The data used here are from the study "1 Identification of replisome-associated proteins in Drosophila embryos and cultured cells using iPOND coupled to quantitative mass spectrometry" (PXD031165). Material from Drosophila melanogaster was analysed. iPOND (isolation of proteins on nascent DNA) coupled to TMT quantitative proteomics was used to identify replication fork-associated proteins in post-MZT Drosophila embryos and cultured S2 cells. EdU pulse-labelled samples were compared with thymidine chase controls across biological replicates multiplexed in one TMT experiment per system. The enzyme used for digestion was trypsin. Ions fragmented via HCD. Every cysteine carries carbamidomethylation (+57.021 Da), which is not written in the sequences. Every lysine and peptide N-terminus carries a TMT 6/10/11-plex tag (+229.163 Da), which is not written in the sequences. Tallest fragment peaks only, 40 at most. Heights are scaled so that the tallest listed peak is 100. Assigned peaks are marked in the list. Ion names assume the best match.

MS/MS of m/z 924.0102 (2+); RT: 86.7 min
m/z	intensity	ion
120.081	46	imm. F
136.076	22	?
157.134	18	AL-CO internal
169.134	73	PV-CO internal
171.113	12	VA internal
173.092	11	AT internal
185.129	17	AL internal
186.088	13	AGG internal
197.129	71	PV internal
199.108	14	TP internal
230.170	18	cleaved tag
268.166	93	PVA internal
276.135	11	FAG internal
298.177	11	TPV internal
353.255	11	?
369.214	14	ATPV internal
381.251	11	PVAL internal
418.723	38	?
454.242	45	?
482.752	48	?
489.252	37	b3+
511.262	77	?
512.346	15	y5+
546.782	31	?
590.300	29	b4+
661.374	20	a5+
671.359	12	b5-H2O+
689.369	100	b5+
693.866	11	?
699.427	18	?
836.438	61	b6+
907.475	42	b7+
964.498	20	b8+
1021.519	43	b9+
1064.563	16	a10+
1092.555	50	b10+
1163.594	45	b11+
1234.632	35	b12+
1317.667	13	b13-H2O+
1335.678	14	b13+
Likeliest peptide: SGDTVFAGGAAATPVALL
Est. probability: 0.99
Mods: only the fixed ones; Molecular formula: C80[13C]4H136N19[15N]O26; Calculated mass: 1846.0039 Da; Precursor error: +1.0 ppm; Intensity explained: 77%; Bond coverage: 11 of 17; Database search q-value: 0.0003; Protein match: GM14349p (anon-WO0153538.36, Q9VAC1); Protein positions: 60-77; Species: Drosophila melanogaster; Residues the ladder does not order: S1-D3, P14-L18